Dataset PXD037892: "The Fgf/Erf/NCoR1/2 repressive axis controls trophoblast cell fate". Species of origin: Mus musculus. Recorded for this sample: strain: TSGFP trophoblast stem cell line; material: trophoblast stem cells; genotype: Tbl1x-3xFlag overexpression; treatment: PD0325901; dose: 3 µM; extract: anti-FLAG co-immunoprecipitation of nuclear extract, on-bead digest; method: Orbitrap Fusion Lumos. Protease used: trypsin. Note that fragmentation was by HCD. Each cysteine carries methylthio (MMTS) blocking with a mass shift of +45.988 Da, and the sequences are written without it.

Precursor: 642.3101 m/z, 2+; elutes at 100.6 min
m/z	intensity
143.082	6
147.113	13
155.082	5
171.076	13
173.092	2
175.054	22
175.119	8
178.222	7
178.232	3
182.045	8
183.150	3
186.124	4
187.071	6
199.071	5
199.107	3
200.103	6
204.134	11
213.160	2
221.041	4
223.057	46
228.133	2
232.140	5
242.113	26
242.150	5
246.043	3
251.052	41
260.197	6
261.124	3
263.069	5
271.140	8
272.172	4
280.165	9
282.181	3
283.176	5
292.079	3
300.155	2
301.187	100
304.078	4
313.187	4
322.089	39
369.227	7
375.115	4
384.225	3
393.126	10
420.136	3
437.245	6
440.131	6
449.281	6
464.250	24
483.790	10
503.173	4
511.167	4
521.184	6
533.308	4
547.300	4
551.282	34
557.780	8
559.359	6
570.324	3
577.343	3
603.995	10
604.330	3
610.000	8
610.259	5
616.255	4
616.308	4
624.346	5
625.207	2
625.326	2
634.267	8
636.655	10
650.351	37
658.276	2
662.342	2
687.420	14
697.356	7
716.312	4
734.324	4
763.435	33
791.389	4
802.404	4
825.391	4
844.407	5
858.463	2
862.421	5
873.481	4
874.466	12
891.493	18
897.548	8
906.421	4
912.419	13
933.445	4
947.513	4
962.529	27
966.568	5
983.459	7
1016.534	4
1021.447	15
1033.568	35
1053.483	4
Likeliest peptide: TCAAQLVSYPGK
Reliability: confident
Modifications: only the fixed ones | Calculated monoisotopic mass: 1282.6050 Da | Mass error: +0.5 ppm | Share of listed intensity explained: 61% | Cleavages seen: 10 of 11 | Source protein: Nuclear cap-binding protein subunit 1 (Ncbp1, Q3UYV9) | Location: 331-342 | Precursor neutral mass: 1282.606 Da
Identified fragments: y3 at 301.187; a2 at 223.057; b2 at 251.052; b3 at 322.089; y6 at 650.351; y10 at 1033.568; y5 at 551.282; y7 at 763.435; y9 at 962.529; y4 at 464.250; y8 at 891.493; y1 at 147.113; y8-NH3 at 874.466; y2 at 204.134; b4 at 393.126; AAQ internal at 271.140; b6 at 634.267; y8-H2O 2+ at 437.245; AQ internal at 200.103; b5 at 521.184; AA internal at 143.082; QL internal at 242.150; y3-H2O at 283.176; PG internal at 155.082; AQL internal at 313.187; b3-H2O at 304.078; y8-H2O at 873.481; b6-H2O at 616.255; b7-NH3 at 716.312; b5-H2O at 503.173; y10-NH3 at 1016.534; y2-H2O at 186.124; CA internal at 221.041; b4-H2O at 375.115; CAA internal at 292.079; AAQL internal at 384.225; CAAQ internal at 420.136; YP internal at 261.124; LV internal at 213.160